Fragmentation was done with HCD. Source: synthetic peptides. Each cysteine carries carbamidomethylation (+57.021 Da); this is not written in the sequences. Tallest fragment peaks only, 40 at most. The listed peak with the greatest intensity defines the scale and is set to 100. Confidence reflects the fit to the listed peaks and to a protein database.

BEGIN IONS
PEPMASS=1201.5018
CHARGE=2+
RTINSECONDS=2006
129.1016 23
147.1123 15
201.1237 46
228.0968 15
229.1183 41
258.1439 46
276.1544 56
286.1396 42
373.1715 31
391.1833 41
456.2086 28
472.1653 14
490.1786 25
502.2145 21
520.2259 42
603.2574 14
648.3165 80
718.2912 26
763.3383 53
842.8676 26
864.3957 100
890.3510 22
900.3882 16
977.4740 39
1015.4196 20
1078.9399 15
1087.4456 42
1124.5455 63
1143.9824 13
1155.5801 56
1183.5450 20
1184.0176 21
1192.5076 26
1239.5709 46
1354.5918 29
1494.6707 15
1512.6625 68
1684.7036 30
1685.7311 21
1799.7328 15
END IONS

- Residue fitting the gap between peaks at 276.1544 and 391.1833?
  Subtraction gives 115.0289, which matches the residue mass of aspartate (D) (115.0269).

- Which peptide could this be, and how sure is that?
  DLGSTEDGDGTDDFLTDKEDEK
ID confidence: 99%

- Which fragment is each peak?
  147.1123	y1
276.1544	y2
391.1833	y3
520.2259	y4
648.3165	y5
763.3383	y6
864.3957	y7
977.4740	y8
1124.5455	y9
1239.5709	y10
1354.5918	y11
1512.6625	y13
1684.7036	y15
842.8676	y15^2
1799.7328	y16
900.3882	y16^2
1015.4196	y18^2
1087.4456	y20^2
1143.9824	y21^2
229.1183	b2
286.1396	b3
373.1715	b4
603.2574	b6
718.2912	b7
890.3510	b9
129.1016	y1-18
502.2145	y4-18
1494.6707	y13-18
1078.9399	y20-17^2
456.2086	b5-18
201.1237	a2
258.1439	a3
1192.5076	precursor-18^2